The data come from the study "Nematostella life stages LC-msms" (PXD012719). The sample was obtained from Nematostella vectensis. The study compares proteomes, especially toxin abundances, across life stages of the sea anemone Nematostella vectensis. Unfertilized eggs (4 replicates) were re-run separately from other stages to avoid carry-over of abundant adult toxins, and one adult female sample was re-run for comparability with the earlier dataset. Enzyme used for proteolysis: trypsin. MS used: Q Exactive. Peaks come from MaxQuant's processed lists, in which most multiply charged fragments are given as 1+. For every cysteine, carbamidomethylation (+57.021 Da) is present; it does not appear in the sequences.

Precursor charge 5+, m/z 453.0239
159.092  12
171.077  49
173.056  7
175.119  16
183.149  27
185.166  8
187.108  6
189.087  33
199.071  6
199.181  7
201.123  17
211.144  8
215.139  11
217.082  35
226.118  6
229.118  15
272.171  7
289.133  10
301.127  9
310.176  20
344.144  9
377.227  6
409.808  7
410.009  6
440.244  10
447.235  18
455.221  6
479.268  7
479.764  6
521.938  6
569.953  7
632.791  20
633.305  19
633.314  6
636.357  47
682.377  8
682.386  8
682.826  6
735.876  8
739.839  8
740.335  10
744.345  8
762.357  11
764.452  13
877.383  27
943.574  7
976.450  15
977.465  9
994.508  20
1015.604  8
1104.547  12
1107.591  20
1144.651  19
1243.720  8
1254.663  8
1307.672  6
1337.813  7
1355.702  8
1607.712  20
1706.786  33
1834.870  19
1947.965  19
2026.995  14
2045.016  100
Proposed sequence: TDPLKVEDVCKVDEWHYK (prob. 0.99)
Theoretical neutral mass: 2260.0834 Da
Precursor mass error: -0.1 ppm
Share of listed intensity explained: 60%
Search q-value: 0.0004
Source protein: phosphoethanolamine N-methyltransferase (NEMVEDRAFT_v1g245654, A7SJF3)
Observed mass: 2260.083 Da
Ions assigned: {"310.176": "y2 +YK", "447.235": "y3 +H", "633.314": "y4 +W", "762.357": "y5 +E", "877.383": "y6 +D", "976.450": "y7 +V", "1104.547": "y8 +K", "632.791": "y9++ +C", "455.221": "y10+++ +V", "739.839": "y11++ +D", "1607.712": "y12 +E", "1706.786": "y13 +V", "1834.870": "y14 +K", "1947.965": "y15 +L", "2045.016": "y16 +P", "409.808": "y16^5", "217.082": "b2 +TD", "744.345": "y5-H2O", "2026.995": "y16-H2O", "199.071": "b2-H2O", "189.087": "a2", "183.149": "int. PL-CO", "201.123": "int. VE-CO", "211.144": "int. PL", "229.118": "int. VE", "289.133": "int. CK", "301.127": "int. HY", "344.144": "int. VED", "682.377": "int. PLKVED", "159.092": "imm(W)", "410.009": "y16^5 13C", "740.335": "y11++ 13C"}